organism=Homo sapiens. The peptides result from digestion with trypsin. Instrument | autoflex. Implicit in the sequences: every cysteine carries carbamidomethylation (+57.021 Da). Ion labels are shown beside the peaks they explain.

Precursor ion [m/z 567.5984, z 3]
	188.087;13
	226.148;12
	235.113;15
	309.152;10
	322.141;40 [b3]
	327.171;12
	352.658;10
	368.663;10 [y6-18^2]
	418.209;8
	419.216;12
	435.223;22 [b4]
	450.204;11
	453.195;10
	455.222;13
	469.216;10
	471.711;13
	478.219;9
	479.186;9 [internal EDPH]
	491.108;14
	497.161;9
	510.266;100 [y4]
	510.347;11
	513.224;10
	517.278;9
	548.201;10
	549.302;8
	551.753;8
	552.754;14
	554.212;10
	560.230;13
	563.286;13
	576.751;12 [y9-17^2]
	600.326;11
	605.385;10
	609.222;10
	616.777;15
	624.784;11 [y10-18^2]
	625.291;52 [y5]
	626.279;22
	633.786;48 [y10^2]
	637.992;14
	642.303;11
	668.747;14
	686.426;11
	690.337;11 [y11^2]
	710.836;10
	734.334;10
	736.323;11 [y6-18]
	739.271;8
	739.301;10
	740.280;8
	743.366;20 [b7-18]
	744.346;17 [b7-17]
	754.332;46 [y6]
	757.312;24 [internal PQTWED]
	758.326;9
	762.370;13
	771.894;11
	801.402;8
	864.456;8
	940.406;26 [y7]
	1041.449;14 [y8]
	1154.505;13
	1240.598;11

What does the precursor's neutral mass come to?
1699.773 Da, calculated as (m/z − 1.00728) × 3.

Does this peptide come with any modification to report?
No, there is none to report.

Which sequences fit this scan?
YGTLPQTWEDPHEK
Confidence: 99%

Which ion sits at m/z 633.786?
m/z 633.786 corresponds to y10^2, i.e. the last 10 residues (PQTWEDPHEK), charge 2+.

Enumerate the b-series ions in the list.
b3 and b4.